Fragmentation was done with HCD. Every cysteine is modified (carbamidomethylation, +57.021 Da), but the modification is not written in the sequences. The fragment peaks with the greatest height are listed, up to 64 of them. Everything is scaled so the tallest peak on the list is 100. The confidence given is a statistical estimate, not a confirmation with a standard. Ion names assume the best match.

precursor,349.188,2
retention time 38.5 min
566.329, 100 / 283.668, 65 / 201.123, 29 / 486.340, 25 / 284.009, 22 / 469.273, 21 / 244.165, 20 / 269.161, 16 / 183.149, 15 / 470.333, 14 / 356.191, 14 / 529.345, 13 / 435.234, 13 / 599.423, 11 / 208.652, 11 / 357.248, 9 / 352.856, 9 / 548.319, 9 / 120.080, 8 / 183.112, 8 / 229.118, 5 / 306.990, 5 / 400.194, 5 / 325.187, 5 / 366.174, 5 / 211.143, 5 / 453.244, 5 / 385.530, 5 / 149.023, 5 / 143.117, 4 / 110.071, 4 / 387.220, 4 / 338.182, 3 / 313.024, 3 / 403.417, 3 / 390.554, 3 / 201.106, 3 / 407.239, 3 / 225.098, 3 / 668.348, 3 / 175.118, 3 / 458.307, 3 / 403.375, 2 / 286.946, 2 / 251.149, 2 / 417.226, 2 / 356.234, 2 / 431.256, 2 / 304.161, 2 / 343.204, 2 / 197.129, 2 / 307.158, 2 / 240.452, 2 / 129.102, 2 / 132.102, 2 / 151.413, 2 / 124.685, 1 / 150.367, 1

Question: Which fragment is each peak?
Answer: {"y1": 132.102, "y2": 269.161, "y3": 356.191, "y4": 469.273, "y5": 566.329, "y5^2": 283.668, "y2-18": 251.149, "y3-18": 338.182, "y5-18": 548.319, "a2": 201.106, "int LS-18": 183.112, "int PL-28": 183.149, "int LS": 201.123, "int PL": 211.143, "int SH": 225.098, "int PLSH": 435.234, "immonium H": 110.071}

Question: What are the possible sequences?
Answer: {"MPLSHL": 0.99}

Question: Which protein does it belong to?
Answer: Glycosaminoglycan xylosylkinase (FAM20B, O75063), residues 404 to 409; it is shared, with other genes numbering 1.